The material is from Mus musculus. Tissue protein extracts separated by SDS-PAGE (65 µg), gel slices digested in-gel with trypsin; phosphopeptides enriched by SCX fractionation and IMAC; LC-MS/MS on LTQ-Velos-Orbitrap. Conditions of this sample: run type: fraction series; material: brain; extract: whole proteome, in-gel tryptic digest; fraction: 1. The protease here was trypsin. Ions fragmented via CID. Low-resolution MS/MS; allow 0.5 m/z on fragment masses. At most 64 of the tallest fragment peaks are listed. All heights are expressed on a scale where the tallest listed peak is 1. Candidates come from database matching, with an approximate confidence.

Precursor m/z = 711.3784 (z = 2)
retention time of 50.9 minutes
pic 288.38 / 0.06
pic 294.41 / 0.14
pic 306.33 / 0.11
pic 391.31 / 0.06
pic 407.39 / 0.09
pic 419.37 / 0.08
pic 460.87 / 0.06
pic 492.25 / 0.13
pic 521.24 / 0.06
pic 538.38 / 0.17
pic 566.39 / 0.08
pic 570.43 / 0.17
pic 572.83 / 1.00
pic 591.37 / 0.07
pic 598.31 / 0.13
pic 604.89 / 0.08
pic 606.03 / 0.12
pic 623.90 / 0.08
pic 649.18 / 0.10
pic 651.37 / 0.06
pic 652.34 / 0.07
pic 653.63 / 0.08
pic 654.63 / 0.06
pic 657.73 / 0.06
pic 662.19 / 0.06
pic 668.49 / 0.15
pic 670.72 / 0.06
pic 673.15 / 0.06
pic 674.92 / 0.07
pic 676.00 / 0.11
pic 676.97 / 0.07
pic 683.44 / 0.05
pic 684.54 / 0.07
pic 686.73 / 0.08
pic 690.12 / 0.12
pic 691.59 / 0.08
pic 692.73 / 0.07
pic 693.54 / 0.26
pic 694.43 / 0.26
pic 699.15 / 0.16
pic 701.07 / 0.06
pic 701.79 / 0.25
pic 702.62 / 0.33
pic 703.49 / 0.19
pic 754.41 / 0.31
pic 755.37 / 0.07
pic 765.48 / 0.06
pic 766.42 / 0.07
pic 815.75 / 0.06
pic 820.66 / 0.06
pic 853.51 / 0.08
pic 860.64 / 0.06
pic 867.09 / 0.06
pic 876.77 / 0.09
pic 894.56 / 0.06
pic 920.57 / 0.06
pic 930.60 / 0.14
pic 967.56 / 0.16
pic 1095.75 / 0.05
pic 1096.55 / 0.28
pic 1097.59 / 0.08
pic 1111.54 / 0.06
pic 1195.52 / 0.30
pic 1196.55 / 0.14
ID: ILVENVYVESEK
Estimated probability: 99%
Molecular formula: C64H104N14O22
Intensity explained: 31%
Taxon: Mus musculus
Cleavage: one end was not made by the enzyme
Ion assignments: 492.25 (y(4)) | 591.37 (y(5)) | 598.31 (y(10)²⁺) | 651.37 (b(6)-NH3) | 668.49 (b(6)) | 702.62 (p-H2O²⁺) | 754.41 (y(6)) | 755.37 (y(6) isotope) | 853.51 (y(7)) | 930.60 (b(8)) | 967.56 (y(8)) | 1096.55 (y(9)) | 1097.59 (y(9) isotope) | 1195.52 (y(10)) | 1196.55 (y(10) isotope)